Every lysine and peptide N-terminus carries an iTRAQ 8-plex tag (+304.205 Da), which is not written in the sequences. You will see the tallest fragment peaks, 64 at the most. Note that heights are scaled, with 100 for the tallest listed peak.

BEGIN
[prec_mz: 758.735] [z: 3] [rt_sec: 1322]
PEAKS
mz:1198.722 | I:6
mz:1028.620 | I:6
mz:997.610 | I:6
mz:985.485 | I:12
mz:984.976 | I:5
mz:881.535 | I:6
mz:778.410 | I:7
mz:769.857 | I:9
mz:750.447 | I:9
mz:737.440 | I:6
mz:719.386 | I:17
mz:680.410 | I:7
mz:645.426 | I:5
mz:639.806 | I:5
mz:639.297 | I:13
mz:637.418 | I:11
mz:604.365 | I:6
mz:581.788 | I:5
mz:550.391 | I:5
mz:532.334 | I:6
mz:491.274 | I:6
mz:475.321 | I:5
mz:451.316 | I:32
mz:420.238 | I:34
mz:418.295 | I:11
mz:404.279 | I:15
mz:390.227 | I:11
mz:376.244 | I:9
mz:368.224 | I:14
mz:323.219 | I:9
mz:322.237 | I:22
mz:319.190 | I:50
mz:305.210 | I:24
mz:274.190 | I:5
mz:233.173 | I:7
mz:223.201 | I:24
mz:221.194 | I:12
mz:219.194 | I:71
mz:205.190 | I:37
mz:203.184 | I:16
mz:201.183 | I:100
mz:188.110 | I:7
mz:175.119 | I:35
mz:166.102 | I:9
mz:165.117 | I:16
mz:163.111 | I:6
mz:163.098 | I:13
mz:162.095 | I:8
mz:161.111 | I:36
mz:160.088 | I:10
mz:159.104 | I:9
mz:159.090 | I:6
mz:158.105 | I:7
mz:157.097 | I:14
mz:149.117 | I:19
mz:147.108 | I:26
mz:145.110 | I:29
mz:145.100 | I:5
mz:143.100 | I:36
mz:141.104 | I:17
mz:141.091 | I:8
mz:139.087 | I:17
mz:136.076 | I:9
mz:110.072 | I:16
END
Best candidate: DAIDGRDDDFNVSVK
Match confidence: fairly high
Theoretical neutral mass: 2273.1749 Da; Matched intensity: 15%; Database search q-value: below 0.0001; Measured neutral mass: 2273.183 Da; Order taken from the database: G5-D8, F10-N11
Annotated peaks: {"451.32": "y1+", "550.39": "y2+", "637.42": "y3+", "997.61": "y6+", "778.41": "y11++", "420.24": "b1+", "491.27": "b2+", "604.37": "b3+", "719.39": "b4+", "581.79": "b8++", "639.30": "b9++", "769.86": "b11++"}

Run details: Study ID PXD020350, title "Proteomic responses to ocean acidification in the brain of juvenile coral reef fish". Taxonomy: Acanthochromis polyacanthus. Digestion: trypsin. What were the spectra measured on? Q Exactive HF.